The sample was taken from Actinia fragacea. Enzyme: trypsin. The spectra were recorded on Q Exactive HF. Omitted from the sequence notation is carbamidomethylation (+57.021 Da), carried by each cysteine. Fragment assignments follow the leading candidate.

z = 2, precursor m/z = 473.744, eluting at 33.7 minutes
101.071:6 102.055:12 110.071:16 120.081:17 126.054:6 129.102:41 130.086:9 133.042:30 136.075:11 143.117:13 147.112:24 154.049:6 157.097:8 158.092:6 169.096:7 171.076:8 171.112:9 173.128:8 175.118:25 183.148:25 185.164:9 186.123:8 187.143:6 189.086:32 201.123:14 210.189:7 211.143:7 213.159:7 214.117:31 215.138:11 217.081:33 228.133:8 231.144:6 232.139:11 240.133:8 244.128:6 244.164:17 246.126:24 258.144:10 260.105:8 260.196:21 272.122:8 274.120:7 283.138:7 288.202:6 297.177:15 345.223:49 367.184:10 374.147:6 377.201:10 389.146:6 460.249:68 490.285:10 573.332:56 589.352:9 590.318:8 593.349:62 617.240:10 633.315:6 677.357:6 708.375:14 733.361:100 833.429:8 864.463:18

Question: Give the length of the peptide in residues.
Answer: 9 residues.

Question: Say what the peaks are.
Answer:
- imm. C(cam), 133.042
- y1-NH3, 158.092
- y1, 175.118
- a3, 186.123
- b3, 214.117
- y2, 232.139
- y3, 345.223
- y6++, 367.184
- b4, 374.147
- internal CID, 389.146
- y4, 460.249
- y5, 573.332
- y6, 733.361

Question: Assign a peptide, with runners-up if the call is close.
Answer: GGVCIDLGR
Probability correct: 99%

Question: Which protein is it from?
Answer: D-lactate dehydrogenase (cytochrome) (LOC116286728, A0A6P8GY31, Actinia tenebrosa), residues 121 to 129.